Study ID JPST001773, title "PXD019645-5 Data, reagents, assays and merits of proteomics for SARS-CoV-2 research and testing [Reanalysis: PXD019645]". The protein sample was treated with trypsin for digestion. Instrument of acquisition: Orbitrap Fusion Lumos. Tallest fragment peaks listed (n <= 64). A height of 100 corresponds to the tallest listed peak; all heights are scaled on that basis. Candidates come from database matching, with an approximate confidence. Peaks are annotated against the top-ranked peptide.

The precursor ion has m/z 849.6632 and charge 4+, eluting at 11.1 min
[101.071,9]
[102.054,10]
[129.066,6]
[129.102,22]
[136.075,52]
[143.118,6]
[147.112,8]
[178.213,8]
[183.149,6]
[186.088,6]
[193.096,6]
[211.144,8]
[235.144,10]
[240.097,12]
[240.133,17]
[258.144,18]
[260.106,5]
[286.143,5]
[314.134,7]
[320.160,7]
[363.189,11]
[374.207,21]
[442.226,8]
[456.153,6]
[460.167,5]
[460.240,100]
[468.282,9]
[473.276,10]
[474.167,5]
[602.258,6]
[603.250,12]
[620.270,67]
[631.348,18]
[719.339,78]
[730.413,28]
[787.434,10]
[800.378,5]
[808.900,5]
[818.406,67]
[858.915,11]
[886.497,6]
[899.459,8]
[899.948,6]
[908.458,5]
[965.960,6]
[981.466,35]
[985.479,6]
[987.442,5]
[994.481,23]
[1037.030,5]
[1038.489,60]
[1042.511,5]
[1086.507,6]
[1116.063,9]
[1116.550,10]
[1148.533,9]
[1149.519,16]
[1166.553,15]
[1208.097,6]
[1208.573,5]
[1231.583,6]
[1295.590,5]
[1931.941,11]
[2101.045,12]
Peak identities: 147.11 = y1; 363.19 = y3; 460.24 = y4; 620.27 = y5; 719.34 = y6; 818.41 = y7; 981.47 = y8; 1038.49 = y9; 1166.55 = y10; 1295.59 = y11; 258.14 = b2; 468.28 = b4; 631.35 = b5; 730.41 = b6; 787.43 = b7; 886.50 = b8; 1116.55 = b10; 1231.58 = b11; 858.92 = b16²⁺; 908.46 = b17²⁺; 965.96 = b18²⁺; 994.48 = b19²⁺; 2101.05 = b20; 1208.10 = b23²⁺; 129.10 = y1-H2O; 442.23 = y4-H2O; 602.26 = y5-H2O; 603.25 = y5-NH3; 1148.53 = y10-H2O; 1149.52 = y10-NH3; 240.13 = b2-H2O; 899.46 = b17-H2O²⁺; 899.95 = b17-NH3²⁺; 985.48 = b19-H2O²⁺; 1042.51 = b20-NH3²⁺; 183.15 = int PL-CO; 186.09 = int AN; 211.14 = int PL; 260.11 = int VC[Carbamidomethyl]; 314.13 = int PSE; 320.16 = int YVG; 374.21 = int PLY; 473.28 = int PLYV; 474.17 = int C[Carbamidomethyl]PSE; 101.07 = immonium Q; 102.05 = immonium E; 136.08 = immonium Y
Match: KEPLYVGVDDDKANATVDGLEQGYVVC[Carbamidomethyl]PSEK (confidence 0.99)
Molecular formula: C147H231N37O53S
Monoisotopic mass: 3394.6239 Da
Matched intensity: 88%
Bonds covered: 22 of 30
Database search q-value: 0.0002
Measured neutral mass: 3394.624 Da
Order taken from the database: K1-E2, P3-L4, K12-T16, S29-E30